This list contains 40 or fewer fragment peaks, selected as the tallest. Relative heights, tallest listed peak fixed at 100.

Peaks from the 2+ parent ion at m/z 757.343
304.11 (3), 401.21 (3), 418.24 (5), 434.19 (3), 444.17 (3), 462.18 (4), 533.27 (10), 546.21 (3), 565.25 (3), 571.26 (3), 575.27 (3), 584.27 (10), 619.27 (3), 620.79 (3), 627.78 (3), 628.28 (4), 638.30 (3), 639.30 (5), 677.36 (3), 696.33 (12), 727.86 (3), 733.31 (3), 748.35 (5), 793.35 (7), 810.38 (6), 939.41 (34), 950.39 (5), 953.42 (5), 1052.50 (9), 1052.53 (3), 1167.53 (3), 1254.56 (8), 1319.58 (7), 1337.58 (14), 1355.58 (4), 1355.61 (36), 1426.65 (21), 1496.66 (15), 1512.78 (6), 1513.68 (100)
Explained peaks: 418.24 is y3 +KDR, 533.27 is y4 +D, 696.33 is y5 +Y, 810.38 is y6 +N, 939.41 is y7 +E, 1052.50 is y8 +L, 1167.53 is y9 +D, 584.27 is y9++, 1254.56 is y10 +S, 627.78 is y10++, 1355.61 is y11 +T, 1426.65 is y12 +A, 462.18 is b5, 575.27 is b6 +L, 401.21 is y3-NH3, 793.35 is y6-NH3, 619.27 is y10-NH3++, 1337.58 is y11-H2O, 444.17 is b5-H2O, 434.19 is a5, 1513.68 is parent, 304.11 is internal-TSD, 628.28 is y10++ M+1
Leading candidate: SATSDLENYDKDR
P(correct): 0.99
Not ruled out: none close
Modified residues: none | Calculated mass: 1512.6692 Da | Share of listed intensity explained: 79% | Backbone bonds with an ion: 10 of 12 | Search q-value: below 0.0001 | Measured neutral mass: 1512.671 Da | Residues the ladder does not order: K11-R13

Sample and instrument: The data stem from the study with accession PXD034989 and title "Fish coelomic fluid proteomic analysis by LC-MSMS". Digested with trypsin. The instrument used was timsTOF Pro.